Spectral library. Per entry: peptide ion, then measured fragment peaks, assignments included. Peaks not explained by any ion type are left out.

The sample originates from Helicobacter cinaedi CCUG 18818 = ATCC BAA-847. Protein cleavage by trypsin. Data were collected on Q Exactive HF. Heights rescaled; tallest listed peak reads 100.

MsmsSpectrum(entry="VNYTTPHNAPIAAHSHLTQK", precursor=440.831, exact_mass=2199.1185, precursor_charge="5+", ions=[
    (110.072, 75, "immonium H"),
    (129.102, 73, "y1-H2O+"),
    (130.086, 40, "y1-NH3+"),
    (136.076, 100, "immonium Y"),
    (147.113, 39, "y1+"),
    (169.097, 26, "internal AP"),
    (197.092, 18, "b2-NH3+"),
    (214.118, 31, "b2+"),
    (225.098, 15, "internal HS"),
    (235.119, 44, "internal PH"),
    (258.144, 18, "y2-NH3+"),
    (275.172, 23, "y2+"),
    (349.161, 11, "internal PHN"),
    (376.218, 25, "y3+"),
    (420.196, 20, "internal PHNA"),
    (425.729, 30, "y7++"),
    (496.766, 49, "y9++"),
    (499.738, 12, "b9++"),
    (508.937, 38, "y14+++"),
    (541.290, 38, "y15+++"),
    (553.307, 14, "y10++"),
    (601.835, 47, "y11++"),
    (626.360, 29, "y5+"),
    (694.375, 26, "y13++"),
    (713.393, 45, "y6+"),
    (735.365, 13, "b14-H2O++"),
    (735.869, 17, "b14-H2O++ iso1"),
    (762.904, 12, "y14++"),
    (850.456, 20, "y7+"),
    (921.488, 14, "y8+"),
    (992.517, 15, "y9+")
])
Reliability: firm

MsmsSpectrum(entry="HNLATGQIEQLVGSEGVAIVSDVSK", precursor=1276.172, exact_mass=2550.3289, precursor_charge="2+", ions=[
    (110.072, 53, "immonium H"),
    (129.102, 16, "y1-H2O+"),
    (147.113, 16, "y1+"),
    (216.134, 13, "y2-H2O+"),
    (234.145, 51, "y2+"),
    (252.109, 90, "b2+"),
    (302.134, 15, "internal VSD"),
    (333.213, 40, "y3+"),
    (347.182, 46, "b3-H2O+"),
    (365.192, 49, "b3+"),
    (436.230, 46, "b4+"),
    (448.239, 25, "y4+"),
    (519.267, 23, "b5-H2O+"),
    (535.272, 100, "y5+"),
    (537.279, 29, "b5+"),
    (594.299, 15, "b6+"),
    (634.341, 84, "y6+"),
    (694.362, 12, "a7+"),
    (722.357, 51, "b7+"),
    (747.427, 38, "y7+"),
    (807.444, 18, "a8+"),
    (818.457, 66, "y8+"),
    (835.443, 46, "b8+"),
    (964.487, 40, "b9+"),
    (974.552, 41, "y10+"),
    (1092.543, 44, "b10+"),
    (1103.598, 14, "y11+"),
    (1190.620, 21, "y12+"),
    (1205.626, 60, "b11+"),
    (1247.648, 97, "y13+"),
    (1267.170, 14, "prec-H2O++"),
    (1267.665, 33, "prec-NH3++"),
    (1287.680, 16, "b12-NH3+"),
    (1304.695, 82, "b12+"),
    (1346.716, 36, "y14+"),
    (1361.713, 13, "b13+"),
    (1459.790, 19, "y15+"),
    (1716.897, 28, "y17+"),
    (1804.926, 14, "b18+"),
    (1918.001, 14, "b19+")
])
Reliability: firm

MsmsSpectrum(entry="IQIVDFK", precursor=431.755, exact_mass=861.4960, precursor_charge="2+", ions=[
    (120.081, 60, "immonium F"),
    (129.102, 72, "y1-H2O+"),
    (130.086, 26, "y1-NH3+"),
    (147.113, 67, "y1+"),
    (185.164, 8, "internal IV-CO"),
    (213.159, 15, "internal IV"),
    (214.155, 8, "a2+"),
    (215.102, 12, "internal VD"),
    (225.123, 17, "b2-NH3+"),
    (242.149, 42, "b2+"),
    (276.171, 12, "y2-H2O+"),
    (294.181, 100, "y2+"),
    (328.187, 20, "internal IVD"),
    (366.210, 8, "y6-H2O++"),
    (409.208, 34, "y3+"),
    (508.278, 26, "y4+"),
    (621.360, 54, "y5+"),
    (731.403, 10, "y6-H2O+"),
    (732.398, 31, "y6-NH3+"),
    (749.419, 13, "y6+")
])
Reliability: firm

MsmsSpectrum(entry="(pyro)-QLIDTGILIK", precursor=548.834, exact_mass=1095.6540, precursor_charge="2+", ions=[
    (129.102, 19, "y1-H2O+"),
    (130.087, 29, "y1-NH3+"),
    (147.113, 55, "y1+"),
    (197.128, 31, "a2+"),
    (201.124, 7, "internal ID-CO"),
    (217.082, 15, "internal DT"),
    (225.124, 8, "b2+"),
    (229.118, 17, "internal ID"),
    (256.093, 12, "internal DTG-H2O"),
    (260.197, 31, "y2+"),
    (272.161, 14, "internal TGI"),
    (274.103, 8, "internal DTG"),
    (284.199, 22, "internal GIL"),
    (310.213, 9, "a3+"),
    (330.166, 6, "internal IDT"),
    (338.209, 11, "b3+"),
    (373.281, 36, "y3+"),
    (385.243, 11, "internal TGIL"),
    (387.187, 34, "internal IDTG"),
    (543.390, 37, "y5+"),
    (554.286, 8, "b5+"),
    (593.289, 21, "b6-H2O+"),
    (611.304, 8, "b6+"),
    (644.431, 42, "y6+"),
    (741.455, 35, "y7-H2O+"),
    (759.459, 100, "y7+")
])
Reliability: firm

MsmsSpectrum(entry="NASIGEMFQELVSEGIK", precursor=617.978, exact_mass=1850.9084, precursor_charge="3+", ions=[
    (104.053, 16, "immonium M"),
    (120.081, 100, "immonium F"),
    (147.113, 23, "y1+"),
    (158.092, 40, "a2+"),
    (186.088, 26, "b2+"),
    (255.108, 36, "b3-H2O+"),
    (317.220, 30, "y3+"),
    (368.195, 14, "b4-H2O+"),
    (446.263, 18, "y4+"),
    (492.768, 26, "y9-H2O++"),
    (533.294, 73, "y5+"),
    (572.266, 17, "b6+"),
    (632.359, 76, "y6+"),
    (745.442, 36, "y7+"),
    (874.479, 54, "y8+"),
    (1002.552, 24, "y9+")
])
Reliability: firm